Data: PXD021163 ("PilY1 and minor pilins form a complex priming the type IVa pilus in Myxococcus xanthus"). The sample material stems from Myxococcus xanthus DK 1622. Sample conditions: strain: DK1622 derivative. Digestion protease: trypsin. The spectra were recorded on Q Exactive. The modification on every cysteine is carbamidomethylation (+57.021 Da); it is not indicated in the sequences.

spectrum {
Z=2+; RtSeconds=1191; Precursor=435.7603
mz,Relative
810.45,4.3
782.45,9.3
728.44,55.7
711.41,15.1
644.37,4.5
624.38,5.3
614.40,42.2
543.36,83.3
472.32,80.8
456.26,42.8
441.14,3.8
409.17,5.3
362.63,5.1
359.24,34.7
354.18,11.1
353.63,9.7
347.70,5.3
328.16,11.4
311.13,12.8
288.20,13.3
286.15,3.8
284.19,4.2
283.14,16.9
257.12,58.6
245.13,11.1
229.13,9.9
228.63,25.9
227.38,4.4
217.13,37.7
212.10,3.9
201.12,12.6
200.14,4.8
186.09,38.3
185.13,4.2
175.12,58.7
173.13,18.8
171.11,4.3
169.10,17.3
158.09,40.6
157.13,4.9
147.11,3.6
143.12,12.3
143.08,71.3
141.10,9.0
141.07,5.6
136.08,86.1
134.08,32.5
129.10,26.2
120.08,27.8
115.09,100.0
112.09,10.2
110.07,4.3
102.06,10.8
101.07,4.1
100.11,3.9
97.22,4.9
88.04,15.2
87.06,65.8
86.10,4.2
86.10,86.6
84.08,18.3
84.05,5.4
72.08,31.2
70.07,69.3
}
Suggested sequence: AANAALALR
Confidence in the match: high, 99%
Chemical formula: C37H67N13O11
Monoisotopic mass: 869.5083 Da
Mass error: -2.6 ppm
Explained intensity: 59%
Bond coverage: 7 of 8
From protein: Late embryogenesis abundant-like protein (MXAN_6829, Q1CXC7)
Position in protein: 216-224
Residues the ladder does not order: none
Assigned peaks:
ion	m/z
immonium L/I	86.10
immonium N	87.06
immonium R-17	112.09
a2	115.09
b2	143.08
internal AL-28	157.13
y1-17	158.09
y1	175.12
internal AL	185.13
internal AN	186.09
a3	229.13
b3	257.12
y2	288.20
b4-17	311.13
b4	328.16
y3	359.24
y4	472.32
y5	543.36
y6	614.40
y7-17	711.41
y7	728.44
y8-17	782.45